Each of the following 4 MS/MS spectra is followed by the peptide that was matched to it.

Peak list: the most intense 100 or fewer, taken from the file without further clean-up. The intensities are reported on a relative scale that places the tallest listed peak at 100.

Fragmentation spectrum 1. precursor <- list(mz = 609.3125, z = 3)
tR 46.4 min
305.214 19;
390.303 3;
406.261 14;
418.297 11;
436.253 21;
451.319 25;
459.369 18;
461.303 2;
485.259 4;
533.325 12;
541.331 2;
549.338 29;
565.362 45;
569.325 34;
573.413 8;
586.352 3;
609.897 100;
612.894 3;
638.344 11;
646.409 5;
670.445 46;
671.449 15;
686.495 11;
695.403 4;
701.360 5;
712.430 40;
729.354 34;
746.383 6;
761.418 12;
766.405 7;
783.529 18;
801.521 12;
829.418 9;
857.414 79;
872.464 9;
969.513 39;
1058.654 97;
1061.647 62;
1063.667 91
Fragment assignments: y1 +K(+304.21) 451.32; y2 +N 565.36; y3 +F 712.43; y4 +C(+57.02) 872.46; y5 +P 969.51; y5++ 485.26; b1 +(+304.21)-T 406.26; b2 +Y 569.33; b3 +C(+57.02) 729.35; b4 +Q 857.41; y3-NH3 695.40; a2 541.33; a3 701.36; a4 829.42; tag ion 305.21
Ranking:
* (+304.21)-TYC(+57.02)QPC(+57.02)FNK(+304.21), probability 0.99
Mods: a TMTpro tag on the N-terminus, carbamidomethylation on C3, carbamidomethylation on C6 and a TMTpro tag on K9
Precursor error: +0.5 ppm
Explained intensity: 37%
Organism: Homo sapiens
Neutral mass: 1824.916 Da

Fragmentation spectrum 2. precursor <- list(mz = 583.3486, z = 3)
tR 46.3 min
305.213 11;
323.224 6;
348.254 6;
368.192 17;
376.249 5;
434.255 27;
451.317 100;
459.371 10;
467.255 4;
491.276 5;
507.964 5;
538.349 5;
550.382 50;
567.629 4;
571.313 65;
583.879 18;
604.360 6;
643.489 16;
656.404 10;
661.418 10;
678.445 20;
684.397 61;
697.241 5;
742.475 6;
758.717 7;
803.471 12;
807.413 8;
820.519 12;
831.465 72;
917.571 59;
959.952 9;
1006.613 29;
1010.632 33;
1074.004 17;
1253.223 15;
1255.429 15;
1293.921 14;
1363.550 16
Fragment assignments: y1 +K(+304.21) 451.32; y2 +V 550.38; y3 +Q 678.45; y5 +AA 820.52; y6 +P 917.57; b1 +(+304.21)-E 434.26; b2 +H 571.31; b3 +L 684.40; b4 +F 831.47; y3-NH3 661.42; b6-H2O++ 491.28; a3 656.40; a4 803.47; int. PAAQ 368.19; tag ion 305.21
Ranking:
* (+304.21)-EHLFPAAQVK(+304.21), probability 0.99
Mods: a TMTpro tag on the N-terminus and a TMTpro tag on K10
Precursor error: -2.2 ppm
Explained intensity: 67%
Organism: Homo sapiens
Neutral mass: 1747.024 Da

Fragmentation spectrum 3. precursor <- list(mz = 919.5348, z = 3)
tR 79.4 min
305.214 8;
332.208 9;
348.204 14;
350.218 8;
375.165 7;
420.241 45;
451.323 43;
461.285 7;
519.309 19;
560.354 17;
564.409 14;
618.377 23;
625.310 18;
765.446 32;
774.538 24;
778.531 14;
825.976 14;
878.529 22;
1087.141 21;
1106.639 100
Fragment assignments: y1 +K(+304.21) 451.32; y4 +PLL 774.54; y13++ 825.98; b1 +(+304.21)-D 420.24; b2 +V 519.31; b3 +V 618.38; b4 +F 765.45; b5 +L 878.53; b7 +LD 1106.64; tag ion 305.21
Ranking:
* (+304.21)-DVVFLLDGSEGVRSGFPLLK(+304.21), probability 0.90
Mods: a TMTpro tag on the N-terminus and a TMTpro tag on K20
Precursor error: +2.0 ppm
Explained intensity: 72%
Organism: Homo sapiens
Neutral mass: 2755.583 Da

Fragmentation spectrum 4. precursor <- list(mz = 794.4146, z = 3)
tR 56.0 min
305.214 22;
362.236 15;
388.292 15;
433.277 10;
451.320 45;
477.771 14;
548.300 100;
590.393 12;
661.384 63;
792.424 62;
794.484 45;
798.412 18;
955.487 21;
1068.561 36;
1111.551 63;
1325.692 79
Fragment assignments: y1 +K(+304.21) 451.32; y5 1068.56; y8 +GTV 1325.69; b1 +(+304.21)-G 362.24; b2 +A 433.28; b3 +D 548.30; b4 +I 661.38; b5 +M 792.42; b6 +Y 955.49; y2-NH3 590.39; tag ion 305.21
Ranking:
* (+304.21)-GADIMYTGTVDC(+57.02)WRK(+304.21), probability 0.99
Mods: a TMTpro tag on the N-terminus, carbamidomethylation on C12 and a TMTpro tag on K15
Precursor error: +2.3 ppm
Explained intensity: 75%
Neutral mass: 2380.222 Da

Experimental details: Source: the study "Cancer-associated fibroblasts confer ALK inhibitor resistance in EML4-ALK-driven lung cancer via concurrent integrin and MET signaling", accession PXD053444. This one is from Homo sapiens. Cleaved with trypsin. Data were collected on Q Exactive.